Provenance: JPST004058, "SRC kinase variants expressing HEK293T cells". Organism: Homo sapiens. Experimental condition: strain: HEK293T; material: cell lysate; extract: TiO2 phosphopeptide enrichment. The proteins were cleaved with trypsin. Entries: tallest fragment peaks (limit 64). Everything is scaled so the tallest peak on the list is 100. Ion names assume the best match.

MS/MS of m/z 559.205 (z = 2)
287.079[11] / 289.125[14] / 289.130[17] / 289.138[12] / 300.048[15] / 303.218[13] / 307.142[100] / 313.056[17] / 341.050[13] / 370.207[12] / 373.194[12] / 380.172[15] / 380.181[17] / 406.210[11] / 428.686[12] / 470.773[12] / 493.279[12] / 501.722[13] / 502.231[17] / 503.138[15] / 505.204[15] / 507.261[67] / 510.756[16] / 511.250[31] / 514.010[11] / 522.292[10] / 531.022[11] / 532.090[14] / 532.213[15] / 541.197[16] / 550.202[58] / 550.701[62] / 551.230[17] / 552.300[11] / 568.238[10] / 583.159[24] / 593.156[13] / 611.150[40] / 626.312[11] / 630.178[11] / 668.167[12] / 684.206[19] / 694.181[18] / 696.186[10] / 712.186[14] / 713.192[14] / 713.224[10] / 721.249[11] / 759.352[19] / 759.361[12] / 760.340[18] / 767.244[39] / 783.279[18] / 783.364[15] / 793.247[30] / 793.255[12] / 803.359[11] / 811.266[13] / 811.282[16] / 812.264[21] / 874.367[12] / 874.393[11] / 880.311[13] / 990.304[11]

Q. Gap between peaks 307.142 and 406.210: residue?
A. A gap of 99.068 fits valine (V), residue mass 99.068.

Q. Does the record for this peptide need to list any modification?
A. The answer is yes: phosphorylation on Y1 and carbamidomethylation on C7.

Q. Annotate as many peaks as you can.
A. 307.142 [y_2 +C[+57.0215]K]; 406.210 [y_3 +V]; 507.261 [y_4 +T]; 759.352 [y_6 +DH]; 380.181 [y_6^2+]; 874.367 [y_7 +D]; 611.150 [b_4]; 712.186 [b_5 +T]; 811.266 [b_6 +V]; 626.312 [y_5-H2O]; 428.686 [y_7-H2O^2+]; 341.050 [b_2-H2O]; 694.181 [b_5-H2O]; 793.255 [b_6-H2O]; 583.159 [a_4]; 684.206 [a_5]; 550.202 [precursor-H2O^2+]; 550.701 [precursor-NH3^2+]

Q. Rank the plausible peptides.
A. Y[+79.9663]DDHTVC[+57.0215]K (high, 98%)

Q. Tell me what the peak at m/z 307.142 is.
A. Identity of m/z 307.142: y_2 - the last 2 residues (CK), charge 1+.